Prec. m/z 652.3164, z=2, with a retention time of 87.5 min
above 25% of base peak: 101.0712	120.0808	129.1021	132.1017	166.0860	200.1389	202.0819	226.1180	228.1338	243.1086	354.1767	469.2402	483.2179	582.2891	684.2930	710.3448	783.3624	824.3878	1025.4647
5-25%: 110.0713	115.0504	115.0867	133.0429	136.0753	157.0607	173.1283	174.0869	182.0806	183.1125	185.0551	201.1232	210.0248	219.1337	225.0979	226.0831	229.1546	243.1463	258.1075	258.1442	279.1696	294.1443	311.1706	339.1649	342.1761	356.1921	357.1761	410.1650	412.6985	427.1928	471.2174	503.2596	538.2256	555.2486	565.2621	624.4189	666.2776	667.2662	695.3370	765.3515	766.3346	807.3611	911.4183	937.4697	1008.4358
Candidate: SNPQQEVQNIF
How sure: secure, 99%
Elemental formula: C56H86N16O20; Mass error: -1.7 ppm; Explained intensity: 53%; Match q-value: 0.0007; Protein's organism: Homo sapiens; Observed mass: 1302.618 Da; Order not fixed by the main ion series: S1-N2, P3-Q4
Fragment assignments: 120.0808 -> immonium F, 354.1767 -> int PQQ, 202.0819 -> b2, 166.0860 -> y1, 483.2179 -> int PQQE, 684.2930 -> b6, 582.2891 -> int PQQEV, 783.3624 -> b7, 1025.4647 -> b9, 710.3448 -> int PQQEVQ, 101.0712 -> immonium Q, 342.1761 -> int VQN, 279.1696 -> y2, 911.4183 -> b8, 339.1649 -> int QEV-H2O, 1008.4358 -> b9-NH3, 555.2486 -> b5, 185.0551 -> b2-NH3, 357.1761 -> int QEV, 356.1921 -> int QNI, 766.3346 -> b7-NH3, 667.2662 -> b6-NH3, 427.1928 -> b4, 666.2776 -> b6-H2O, 174.0869 -> a2, 765.3515 -> b7-H2O, 471.2174 -> int EVQN, 503.2596 -> y4-H2O, 410.1650 -> b4-NH3, 538.2256 -> b5-NH3

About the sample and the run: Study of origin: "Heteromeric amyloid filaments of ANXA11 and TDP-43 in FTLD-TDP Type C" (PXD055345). Sample source (organism): Homo sapiens. The digest was prepared with chymotrypsin. Peptides were fragmented with HCD and the spectra were recorded on Q Exactive Plus.